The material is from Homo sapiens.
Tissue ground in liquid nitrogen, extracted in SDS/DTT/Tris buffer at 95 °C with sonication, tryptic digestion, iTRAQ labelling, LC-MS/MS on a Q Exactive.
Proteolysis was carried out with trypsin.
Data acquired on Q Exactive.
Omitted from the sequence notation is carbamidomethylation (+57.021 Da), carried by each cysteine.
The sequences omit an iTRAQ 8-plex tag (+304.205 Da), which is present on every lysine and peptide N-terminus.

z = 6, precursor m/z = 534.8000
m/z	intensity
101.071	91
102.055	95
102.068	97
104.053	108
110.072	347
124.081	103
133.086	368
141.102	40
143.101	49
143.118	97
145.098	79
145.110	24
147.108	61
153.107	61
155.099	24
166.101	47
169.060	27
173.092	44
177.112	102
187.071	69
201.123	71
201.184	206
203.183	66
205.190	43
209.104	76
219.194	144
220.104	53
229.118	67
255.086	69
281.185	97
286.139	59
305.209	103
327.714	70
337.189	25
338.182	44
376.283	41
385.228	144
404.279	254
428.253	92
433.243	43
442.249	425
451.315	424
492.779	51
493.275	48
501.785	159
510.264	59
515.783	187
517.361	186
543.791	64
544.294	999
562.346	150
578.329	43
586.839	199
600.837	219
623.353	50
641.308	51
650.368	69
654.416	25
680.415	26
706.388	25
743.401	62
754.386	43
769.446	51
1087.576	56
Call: VIHDNFGIVEGLMTTVHAITATQK
Assignment confidence: 99%
Other contenders: none found
PTMs: only the fixed ones
Chemical formula: C129[13C]14H235N37[15N]2O41S
Calculated monoisotopic mass: 3202.7634 Da
Intensity explained: 63%
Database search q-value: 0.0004
Source protein: Glyceraldehyde-3-phosphate dehydrogenase (GAPDH, P04406)
Protein's organism: Homo sapiens
Measured neutral mass: 3202.756 Da
Order taken from the database: E10-G11, L12-A21, T22-Q23
Identified fragments: y1 451.32; y3 680.42; b1 404.28; b2 517.36; b3 654.42; b3++ 327.71; b4 769.45; b4++ 385.23; b5++ 442.25; b6++ 515.78; b7 1087.58; b7++ 544.29; b8++ 600.84; b9++ 650.37; b11++ 743.40; y2-NH3 562.35; b5-H2O++ 433.24; a1 376.28; int(EG-H2O) 169.06; int(TA) 173.09; int(EG) 187.07; int(TV) 201.12; int(HA) 209.10; int(VE) 229.12; int(VEG) 286.14; int(TVH) 338.18; imm(Q) 101.07; imm(E) 102.06; imm(M) 104.05; imm(H) 110.07; intact tag 305.21